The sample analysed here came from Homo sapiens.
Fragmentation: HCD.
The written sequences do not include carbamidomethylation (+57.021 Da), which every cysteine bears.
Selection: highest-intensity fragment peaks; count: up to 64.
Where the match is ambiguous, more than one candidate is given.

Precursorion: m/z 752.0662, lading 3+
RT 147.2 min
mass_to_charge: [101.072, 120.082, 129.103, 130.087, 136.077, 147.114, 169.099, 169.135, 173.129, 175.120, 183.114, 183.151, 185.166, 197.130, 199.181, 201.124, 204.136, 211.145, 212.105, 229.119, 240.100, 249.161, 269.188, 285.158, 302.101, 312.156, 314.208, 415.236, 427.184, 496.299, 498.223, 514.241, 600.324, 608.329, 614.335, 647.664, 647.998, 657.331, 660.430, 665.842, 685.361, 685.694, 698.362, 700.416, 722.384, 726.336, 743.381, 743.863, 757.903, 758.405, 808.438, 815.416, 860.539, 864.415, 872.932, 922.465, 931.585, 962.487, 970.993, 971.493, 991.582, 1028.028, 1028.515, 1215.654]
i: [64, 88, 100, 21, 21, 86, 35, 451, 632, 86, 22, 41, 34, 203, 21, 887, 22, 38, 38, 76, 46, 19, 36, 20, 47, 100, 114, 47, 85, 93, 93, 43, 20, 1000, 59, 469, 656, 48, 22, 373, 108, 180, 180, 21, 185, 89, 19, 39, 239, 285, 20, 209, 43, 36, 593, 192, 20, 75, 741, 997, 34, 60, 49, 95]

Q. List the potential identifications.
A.
1. SLLPVDDAIN(deam)GLSEEQRQLR (prob. 0.99)

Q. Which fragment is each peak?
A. 101.072: immonium Q; 169.135: int(PV-28); 173.129: a(2); 175.120: y(1); 183.114: b(2)-18; 183.151: int(LP-28); 197.130: int(PV); 201.124: b(2); 211.145: int(LP); 229.119: int(IN(deam)); 302.101: int(DDA); 312.156: int(PVD); 314.208: b(3); 415.236: y(6)^2; 427.184: int(PVDD); 498.223: int(PVDDA); 608.329: y(10)^2; 647.664: y(17)^3; 647.998: y(17)^3 isotope; 657.331: y(11)-17^2; 665.842: y(11)^2; 685.361: y(18)^3; 685.694: y(18)^3 isotope; 722.384: y(12)^2; 757.903: y(13)^2; 758.405: y(13)^2 isotope; 815.416: y(14)^2; 864.415: y(15)-17^2; 872.932: y(15)^2; 922.465: y(16)^2; 962.487: y(17)-17^2; 970.993: y(17)^2; 971.493: y(17)^2 isotope; 1028.515: y(8)-17; 1215.654: y(10)